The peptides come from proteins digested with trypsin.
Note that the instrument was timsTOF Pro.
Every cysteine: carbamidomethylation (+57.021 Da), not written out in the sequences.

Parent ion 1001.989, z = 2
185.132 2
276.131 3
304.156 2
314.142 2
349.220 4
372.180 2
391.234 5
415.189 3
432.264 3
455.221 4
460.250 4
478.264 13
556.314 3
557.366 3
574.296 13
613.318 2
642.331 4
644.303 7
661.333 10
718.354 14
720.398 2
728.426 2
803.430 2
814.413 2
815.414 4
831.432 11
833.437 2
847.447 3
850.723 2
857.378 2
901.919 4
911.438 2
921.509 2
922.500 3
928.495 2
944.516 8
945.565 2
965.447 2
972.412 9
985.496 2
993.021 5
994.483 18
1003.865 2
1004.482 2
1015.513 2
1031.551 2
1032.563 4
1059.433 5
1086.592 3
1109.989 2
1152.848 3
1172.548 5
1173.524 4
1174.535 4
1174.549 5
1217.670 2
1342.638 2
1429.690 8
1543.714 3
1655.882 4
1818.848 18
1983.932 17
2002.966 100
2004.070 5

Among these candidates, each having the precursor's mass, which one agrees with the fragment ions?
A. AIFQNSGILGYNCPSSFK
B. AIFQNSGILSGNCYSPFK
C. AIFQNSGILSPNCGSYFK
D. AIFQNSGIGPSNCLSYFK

Answer B: AIFQNSGILSGNCYSPFK. b and y ions with a match: 12 for A, 16 for B, 14 for C and 12 for D.

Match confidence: 99%
Interpreted peaks: b2 = 185.132 | y3 = 391.234 | b4 = 460.250 | y4 = 478.264 | b5 = 574.296 | b6-NH3 = 644.303 | b6 = 661.333 | b7 = 718.354 | b8-NH3 = 814.413 | b8 = 831.432 | b9 = 944.516 | y8 = 972.412 | b10 = 1031.551 | y10 = 1172.548 | y12 = 1342.638 | y13 = 1429.690 | y14 = 1543.714 | y16 = 1818.848 | parent = 2002.966